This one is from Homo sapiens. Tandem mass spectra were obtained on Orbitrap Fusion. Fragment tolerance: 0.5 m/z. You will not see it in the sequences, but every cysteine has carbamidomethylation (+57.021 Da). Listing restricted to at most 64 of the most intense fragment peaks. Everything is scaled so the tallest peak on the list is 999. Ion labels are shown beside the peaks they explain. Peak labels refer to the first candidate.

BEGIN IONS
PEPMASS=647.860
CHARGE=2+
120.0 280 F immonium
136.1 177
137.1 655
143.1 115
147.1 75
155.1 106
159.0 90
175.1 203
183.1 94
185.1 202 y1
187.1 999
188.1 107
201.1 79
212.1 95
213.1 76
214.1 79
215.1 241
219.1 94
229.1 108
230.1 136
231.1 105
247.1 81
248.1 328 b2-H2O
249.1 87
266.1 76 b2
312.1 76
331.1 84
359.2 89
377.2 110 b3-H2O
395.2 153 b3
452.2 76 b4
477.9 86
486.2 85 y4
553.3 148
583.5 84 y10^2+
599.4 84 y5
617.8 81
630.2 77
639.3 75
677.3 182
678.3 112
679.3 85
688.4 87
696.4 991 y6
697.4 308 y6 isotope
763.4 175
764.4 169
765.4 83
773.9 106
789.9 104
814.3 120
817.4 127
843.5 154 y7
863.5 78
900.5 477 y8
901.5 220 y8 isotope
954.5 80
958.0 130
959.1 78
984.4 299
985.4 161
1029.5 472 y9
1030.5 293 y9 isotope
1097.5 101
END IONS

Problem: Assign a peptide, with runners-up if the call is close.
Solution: EK[Label:13C(6)15N(2)]EGFPITSLR[Label:13C(6)15N(4)] 0.99

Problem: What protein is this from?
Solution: Cyclin-dependent kinase 11A (CDK11A, Q9UQ88), residues 462 to 472 (not unique: other genes encoding it, 1).